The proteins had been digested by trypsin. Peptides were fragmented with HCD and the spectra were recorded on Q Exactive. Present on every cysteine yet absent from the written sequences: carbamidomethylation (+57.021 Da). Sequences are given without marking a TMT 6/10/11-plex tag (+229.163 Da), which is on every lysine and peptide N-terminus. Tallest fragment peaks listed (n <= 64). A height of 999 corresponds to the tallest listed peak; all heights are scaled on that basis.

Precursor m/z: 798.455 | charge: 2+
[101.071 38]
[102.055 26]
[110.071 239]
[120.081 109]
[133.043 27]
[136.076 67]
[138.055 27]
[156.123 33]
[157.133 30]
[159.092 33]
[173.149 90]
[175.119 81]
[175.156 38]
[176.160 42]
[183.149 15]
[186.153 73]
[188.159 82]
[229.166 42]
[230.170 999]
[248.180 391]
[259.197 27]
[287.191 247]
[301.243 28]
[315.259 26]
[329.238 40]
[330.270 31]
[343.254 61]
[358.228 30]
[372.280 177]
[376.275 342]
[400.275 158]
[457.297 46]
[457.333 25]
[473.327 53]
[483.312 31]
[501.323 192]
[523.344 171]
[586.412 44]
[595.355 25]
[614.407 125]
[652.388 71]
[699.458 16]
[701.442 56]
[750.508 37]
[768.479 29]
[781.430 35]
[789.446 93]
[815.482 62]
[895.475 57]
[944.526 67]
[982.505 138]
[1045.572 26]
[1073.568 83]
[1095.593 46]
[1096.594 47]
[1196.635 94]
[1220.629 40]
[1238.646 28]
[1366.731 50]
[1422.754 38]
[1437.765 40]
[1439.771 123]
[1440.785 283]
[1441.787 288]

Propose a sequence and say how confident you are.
{"GITLSNEEFK": "secure, 99%"}

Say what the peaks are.
102.055 imm E
120.081 imm F
230.170 intact tag
259.197 a1
287.191 b1
372.280 a2
376.275 y1
400.275 b2
473.327 a3
483.312 b3-H2O
501.323 b3
523.344 y2
586.412 a4
614.407 b4
652.388 y3
701.442 b5
781.430 y4
789.446 precursor-H2O^2+
815.482 b6
895.475 y5
944.526 b7
982.505 y6
1045.572 a8
1073.568 b8
1095.593 y7
1096.594 y7 isotope
1196.635 y8
1220.629 b9